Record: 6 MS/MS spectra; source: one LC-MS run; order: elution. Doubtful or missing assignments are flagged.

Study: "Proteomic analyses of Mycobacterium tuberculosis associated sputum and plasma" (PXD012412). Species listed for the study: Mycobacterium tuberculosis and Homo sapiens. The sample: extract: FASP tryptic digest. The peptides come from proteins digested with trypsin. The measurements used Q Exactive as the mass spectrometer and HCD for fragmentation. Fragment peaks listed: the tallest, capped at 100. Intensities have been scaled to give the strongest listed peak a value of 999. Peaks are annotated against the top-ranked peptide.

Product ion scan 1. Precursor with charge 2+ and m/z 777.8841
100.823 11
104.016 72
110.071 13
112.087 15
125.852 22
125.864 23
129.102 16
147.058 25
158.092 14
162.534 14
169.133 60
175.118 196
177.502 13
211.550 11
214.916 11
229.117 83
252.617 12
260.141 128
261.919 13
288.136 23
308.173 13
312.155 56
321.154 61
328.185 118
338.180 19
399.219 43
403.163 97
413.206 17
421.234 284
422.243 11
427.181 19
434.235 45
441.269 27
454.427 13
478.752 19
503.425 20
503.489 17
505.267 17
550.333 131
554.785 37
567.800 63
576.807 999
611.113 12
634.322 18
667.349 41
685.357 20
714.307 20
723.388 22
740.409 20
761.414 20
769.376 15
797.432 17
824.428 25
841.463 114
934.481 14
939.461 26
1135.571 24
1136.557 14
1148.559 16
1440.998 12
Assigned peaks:
175.118: y1
740.409: y6
841.463: y7
421.234: y7 2+
478.752: y8 2+
576.807: y10 2+
634.322: y11 2+
288.136: b2
403.163: b3
714.307: b6
158.092: y1-NH3
723.388: y6-NH3
824.428: y7-NH3
939.461: y8-NH3
1135.571: y10-NH3
567.800: y10-H2O 2+
147.058: a1
260.141: a2
769.376: precursor-NH3 2+
229.117: int. LD
312.155: int. DPV
427.181: int. DPVD
112.087: imm R-NH3
Match: C[+71.0371]LDPVDTPNPTRR (70%)

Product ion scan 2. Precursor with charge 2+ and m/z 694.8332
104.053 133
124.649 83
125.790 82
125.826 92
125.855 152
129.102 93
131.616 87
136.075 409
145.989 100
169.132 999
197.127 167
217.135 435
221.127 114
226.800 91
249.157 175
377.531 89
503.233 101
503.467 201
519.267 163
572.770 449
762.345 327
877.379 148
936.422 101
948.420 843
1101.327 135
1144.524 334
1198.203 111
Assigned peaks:
519.267: y4
762.345: y6
877.379: y7
948.420: y8
1144.524: y10
572.770: y10 2+
217.135: a2
169.132: int. PV-CO
197.127: int. PV
104.053: imm M
Match: MLPVADQDQCIR (90%)
PTMs: none; Cleavages seen: 5 of 11; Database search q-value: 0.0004; Source protein: Haptoglobin (HP, P00738); Position in protein: 300-311

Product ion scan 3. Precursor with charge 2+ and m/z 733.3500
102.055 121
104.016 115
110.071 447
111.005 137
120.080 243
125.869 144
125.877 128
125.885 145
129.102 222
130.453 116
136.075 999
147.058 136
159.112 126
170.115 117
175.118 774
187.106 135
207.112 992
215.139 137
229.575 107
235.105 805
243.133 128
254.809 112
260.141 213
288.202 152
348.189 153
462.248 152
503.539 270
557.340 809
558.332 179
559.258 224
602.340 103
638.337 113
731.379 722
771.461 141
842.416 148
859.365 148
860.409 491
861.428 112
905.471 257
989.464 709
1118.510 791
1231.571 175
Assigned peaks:
175.118: y1
288.202: y2
557.340: y5
731.379: y6
860.409: y7
989.464: y8
1118.510: y9
1231.571: y10
235.105: b2
348.189: b3
842.416: y7-H2O
207.112: a2
215.139: int. TL
243.133: int. LE
102.055: imm E
136.075: imm Y
Match: AYLEEEC[+71.0371]PATLR (90%)
PTMs: propionamide on C7; Cleavages seen: 8 of 11; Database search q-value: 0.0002; Source protein: Zinc-alpha-2-glycoprotein (AZGP1, P25311); Position in protein: 180-191

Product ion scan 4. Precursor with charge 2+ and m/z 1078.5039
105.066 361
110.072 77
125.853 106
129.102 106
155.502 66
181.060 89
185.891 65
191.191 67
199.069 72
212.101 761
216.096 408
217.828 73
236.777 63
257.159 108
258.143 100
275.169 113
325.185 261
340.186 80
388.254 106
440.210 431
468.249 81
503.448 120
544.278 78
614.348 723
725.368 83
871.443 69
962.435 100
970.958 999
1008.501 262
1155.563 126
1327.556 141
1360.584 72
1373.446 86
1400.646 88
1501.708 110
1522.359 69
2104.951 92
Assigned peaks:
275.169: y2
388.254: y3
614.348: y5
871.443: y7
1008.501: y8
1155.563: y9
1400.646: y11
1501.708: y12
970.958: y16 2+
216.096: b2
129.102: y1-H2O
257.159: y2-H2O
258.143: y2-NH3
725.368: y6-NH3
962.435: y16-NH3 2+
199.069: b2-NH3
212.101: int. PN
325.185: int. PNL
340.186: int. PEL
440.210: int. PNLD
110.072: imm H
Match: SQPNLDTC[+71.0371]AFHEQPELQK (75%)

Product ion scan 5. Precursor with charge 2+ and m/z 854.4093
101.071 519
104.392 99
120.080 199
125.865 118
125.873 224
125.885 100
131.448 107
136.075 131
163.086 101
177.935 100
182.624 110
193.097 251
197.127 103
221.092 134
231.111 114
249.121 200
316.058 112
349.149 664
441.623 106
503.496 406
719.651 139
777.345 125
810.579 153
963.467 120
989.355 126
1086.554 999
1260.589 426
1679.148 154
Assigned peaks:
777.345: y7
1260.589: y12
221.092: b2
349.149: b3
193.097: a2
101.071: imm Q
136.075: imm Y
Match: GYQVCPVLADIECRAA (60%)

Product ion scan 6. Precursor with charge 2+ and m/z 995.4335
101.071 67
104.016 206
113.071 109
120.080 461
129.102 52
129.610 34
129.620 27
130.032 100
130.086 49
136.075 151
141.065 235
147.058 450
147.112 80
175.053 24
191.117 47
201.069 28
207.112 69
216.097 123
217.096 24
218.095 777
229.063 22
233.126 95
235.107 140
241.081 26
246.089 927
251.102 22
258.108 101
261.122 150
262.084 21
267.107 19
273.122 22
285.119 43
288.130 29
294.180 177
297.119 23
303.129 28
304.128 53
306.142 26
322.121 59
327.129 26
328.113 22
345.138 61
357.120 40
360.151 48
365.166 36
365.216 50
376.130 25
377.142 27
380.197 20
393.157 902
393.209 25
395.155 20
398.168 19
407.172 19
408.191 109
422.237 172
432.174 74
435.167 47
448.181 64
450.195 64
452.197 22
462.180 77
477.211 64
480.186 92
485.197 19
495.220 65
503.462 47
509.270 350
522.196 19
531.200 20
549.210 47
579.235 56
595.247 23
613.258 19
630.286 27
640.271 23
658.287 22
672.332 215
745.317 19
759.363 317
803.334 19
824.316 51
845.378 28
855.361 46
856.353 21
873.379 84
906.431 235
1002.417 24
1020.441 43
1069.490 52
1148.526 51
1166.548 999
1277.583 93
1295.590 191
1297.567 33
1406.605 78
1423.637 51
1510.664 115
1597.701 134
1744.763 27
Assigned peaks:
147.112: y1
294.180: y2
365.216: y3
422.237: y4
509.270: y5
672.332: y6
759.363: y7
906.431: y8
1069.490: y9
1166.548: y10
1295.590: y11
1423.637: y12
1510.664: y13
1597.701: y14
1744.763: y15
246.089: b2
393.157: b3
480.186: b4
824.316: b7
129.102: y1-H2O
130.086: y1-NH3
1148.526: y10-H2O
1277.583: y11-H2O
1406.605: y12-NH3
462.180: b4-H2O
549.210: b5-H2O
147.058: a1
218.095: a2
365.166: a3
452.197: a4
207.112: int. FS-CO
216.097: int. SQ
217.096: int. FS-H2O
233.126: int. PY-CO
235.107: int. FS
251.102: int. SY
258.108: int. QE
261.122: int. PY
285.119: int. SSQ-H2O
288.130: int. AFS-H2O
303.129: int. SSQ
306.142: int. AFS
327.129: int. SQE-H2O
345.138: int. SQE
395.155: int. SYSG
398.168: int. YFS
408.191: int. PYF
450.195: int. FSSQ
485.197: int. FSYS
495.220: int. PYFS
658.287: int. PYFSY
745.317: int. PYFSYS
101.071: imm Q
120.080: imm F
136.075: imm Y
Match: C[+71.0371]AFSSQEPYFSYSGAFK (75%)